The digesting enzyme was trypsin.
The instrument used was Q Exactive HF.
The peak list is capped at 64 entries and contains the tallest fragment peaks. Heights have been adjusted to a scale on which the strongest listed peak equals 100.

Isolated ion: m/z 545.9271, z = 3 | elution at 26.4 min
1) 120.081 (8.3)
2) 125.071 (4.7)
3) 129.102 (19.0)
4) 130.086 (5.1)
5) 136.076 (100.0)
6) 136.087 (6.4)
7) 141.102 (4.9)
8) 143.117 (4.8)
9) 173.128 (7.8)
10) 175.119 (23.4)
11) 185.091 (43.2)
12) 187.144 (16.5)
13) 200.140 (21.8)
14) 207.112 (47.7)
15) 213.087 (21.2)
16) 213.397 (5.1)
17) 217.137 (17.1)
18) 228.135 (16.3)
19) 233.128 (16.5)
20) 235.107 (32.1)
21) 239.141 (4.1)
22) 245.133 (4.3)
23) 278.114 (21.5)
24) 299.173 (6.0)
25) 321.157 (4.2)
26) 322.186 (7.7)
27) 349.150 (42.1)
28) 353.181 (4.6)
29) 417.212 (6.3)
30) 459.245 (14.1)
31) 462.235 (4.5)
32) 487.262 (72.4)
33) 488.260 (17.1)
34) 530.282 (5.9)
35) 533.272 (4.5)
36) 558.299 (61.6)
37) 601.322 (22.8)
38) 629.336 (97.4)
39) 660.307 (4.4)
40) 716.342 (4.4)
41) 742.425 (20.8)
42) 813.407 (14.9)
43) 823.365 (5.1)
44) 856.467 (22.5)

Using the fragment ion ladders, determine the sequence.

The precursor at m/z 545.9271, charge 3+, has a neutral mass of 1634.759 Da.

From a start of water plus a proton (19.018), the y ions read from the C-terminal end:
y1 175.119: +156.101 = R
y2 322.186: +147.067 = F
y3 459.245: +137.059 = H
y4 530.282: +71.037 = A
y5 601.322: +71.040 = A
y6 716.342: +115.020 = D
y7 813.407: +97.065 = P
From the end of the y ladder to the whole peptide (MH+): 822.36 = a gap, not read here

b series, reading in from the N-terminus, initial value a proton (1.007):
b2 213.087: +212.080 = a mass that would fit D + P
b(n) 660.307: +447.220 = a gap, not read here
b(n) 823.365: +163.058 = Y

Putting the steps together: <gap 212.080><gap 447.220>YPDAAHFR. This is not a full sequence.

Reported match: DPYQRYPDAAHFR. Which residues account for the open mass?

- DP: calculated 212.080, observed 212.080
- YQR: calculated 447.223, observed 447.220
The peptide's calculated mass is 1634.759 Da.

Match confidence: 99%
Peak labels: 136.076 = immonium Y | 185.091 = a2 | 175.119 = y1 | 601.322 = y5 | 213.087 = b2 | 813.407 = y7 | 459.245 = y3 | 120.081 = immonium F | 322.186 = y2 | 530.282 = y4 | 823.365 = b6 | 660.307 = b5 | 716.342 = y6
Probably mixed in: AYNLAAPASGR, charge 2, m/z 545.79; its peaks: 235.107 = b2 | 349.150 = b3 | 462.235 = b4 | 487.262 = y5 | 533.272 = b5 | 558.299 = y6 | 629.336 = y7 | 856.467 = y9